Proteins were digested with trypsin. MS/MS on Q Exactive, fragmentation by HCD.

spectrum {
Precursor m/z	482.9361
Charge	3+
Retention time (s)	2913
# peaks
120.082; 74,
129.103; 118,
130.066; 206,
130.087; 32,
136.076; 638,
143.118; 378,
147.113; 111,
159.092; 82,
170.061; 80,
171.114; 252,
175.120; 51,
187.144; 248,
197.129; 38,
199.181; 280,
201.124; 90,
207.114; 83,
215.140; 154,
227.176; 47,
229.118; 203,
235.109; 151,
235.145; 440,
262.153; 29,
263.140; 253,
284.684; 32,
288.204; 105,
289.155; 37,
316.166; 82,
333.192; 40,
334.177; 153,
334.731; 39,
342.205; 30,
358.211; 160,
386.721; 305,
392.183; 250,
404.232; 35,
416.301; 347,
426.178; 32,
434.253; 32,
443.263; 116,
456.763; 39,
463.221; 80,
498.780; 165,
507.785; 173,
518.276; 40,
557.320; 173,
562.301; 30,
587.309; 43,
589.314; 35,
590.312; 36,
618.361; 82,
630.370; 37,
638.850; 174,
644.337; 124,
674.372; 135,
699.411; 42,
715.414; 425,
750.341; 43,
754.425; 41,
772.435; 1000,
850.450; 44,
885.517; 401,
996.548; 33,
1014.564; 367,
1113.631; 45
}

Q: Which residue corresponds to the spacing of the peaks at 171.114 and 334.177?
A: Gap of 163.063 observed, consistent with residue mass 163.063 for tyrosine (Y).

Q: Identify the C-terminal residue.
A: Lysine, written K.

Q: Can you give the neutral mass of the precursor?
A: 1445.786 Da, which is the difference m/z − 1.00728 multiplied by 3.

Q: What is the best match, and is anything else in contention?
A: VAYVEIGPSDIRK [0.99]

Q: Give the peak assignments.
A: y1-H2O at 129.103, y1-NH3 at 130.087, Y immonium at 136.076, a2 at 143.118, y1 at 147.113, b2 at 171.114, internal-VE-CO at 201.124, internal-AY-CO at 207.114, internal-VE at 229.118, internal-AY at 235.109, internal-YV-CO at 235.145, internal-YV at 263.140, b3-H2O at 316.166, b3 at 334.177, internal-VEI at 342.205, y6^2 at 358.211, y7^2 at 386.721, internal-YVE at 392.183, y3 at 416.301, y8^2 at 443.263, internal-AYVE at 463.221, y9-H2O^2 at 498.780, y9^2 at 507.785, y10^2 at 557.320, y5 at 618.361, y11^2 at 638.850, y12^2 at 674.372, y6 at 715.414, y7-H2O at 754.425, y7 at 772.435, y8 at 885.517, y9-H2O at 996.548, y9 at 1014.564, y10 at 1113.631

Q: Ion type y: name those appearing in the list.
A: y1, y3, y5, y6, y7, y8, y9, y10, y11 and y12.